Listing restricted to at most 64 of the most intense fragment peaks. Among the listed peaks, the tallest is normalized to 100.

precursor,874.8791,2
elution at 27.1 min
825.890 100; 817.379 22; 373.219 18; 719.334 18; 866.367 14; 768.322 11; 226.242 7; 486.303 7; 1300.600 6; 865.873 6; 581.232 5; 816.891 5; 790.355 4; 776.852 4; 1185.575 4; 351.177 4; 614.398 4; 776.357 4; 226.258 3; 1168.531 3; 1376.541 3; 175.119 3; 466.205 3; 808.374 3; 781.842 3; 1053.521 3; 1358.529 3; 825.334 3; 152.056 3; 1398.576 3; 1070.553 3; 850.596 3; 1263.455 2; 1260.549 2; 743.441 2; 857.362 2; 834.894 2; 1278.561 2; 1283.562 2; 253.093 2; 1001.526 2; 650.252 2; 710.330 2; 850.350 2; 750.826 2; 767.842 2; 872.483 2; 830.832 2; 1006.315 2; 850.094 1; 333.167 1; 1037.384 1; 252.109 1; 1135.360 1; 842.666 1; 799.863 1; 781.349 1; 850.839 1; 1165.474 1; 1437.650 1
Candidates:
1. VNHDDS[+79.9663]EEEKLPTR (99%)
Formula: C68H110N21O31P
Error: +1.3 ppm
Order taken from the database: V1-N2, P12-T13
Interpreted peaks: y1 175.119, int(NH) 252.109, int(HD) 253.093, b3-H2O 333.167, b3 351.177, y3 373.219, b4 466.205, y4 486.303, b5 581.232, y5 614.398, b6-H3PO4 650.252, y12-H3PO4++ 719.334, y6 743.441, y12++ 768.322, y13-H3PO4++ 776.357, y13-H3PO4++ iso1 776.852, parent-H3PO4++ 825.890, parent-H2O++ 865.873, parent-NH3++ 866.367, y7 872.483, y8 1001.526, b8 1006.315, b9-H3PO4 1037.384, y9-H3PO4 1070.553, b9 1135.360, b10-H3PO4 1165.474, y9 1168.531, y10-H3PO4 1185.575, b10 1263.455, b11-H3PO4 1278.561, y10 1283.562, y11-H3PO4 1300.600, b11-H2O 1358.529, b11 1376.541, y11 1398.576, y12-H3PO4 1437.650

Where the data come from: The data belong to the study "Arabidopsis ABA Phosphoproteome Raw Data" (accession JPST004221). Source organism: Arabidopsis thaliana. Experimental condition: strain: Col-0; genotype: wild type; material: root; treatment: abscisic acid (ABA); dose: 50 µM; time: 0 min; extract: phosphopeptide enrichment (HAMMOC). The peptides come from proteins digested with trypsin. Instrument: Q Exactive (fragmentation by HCD).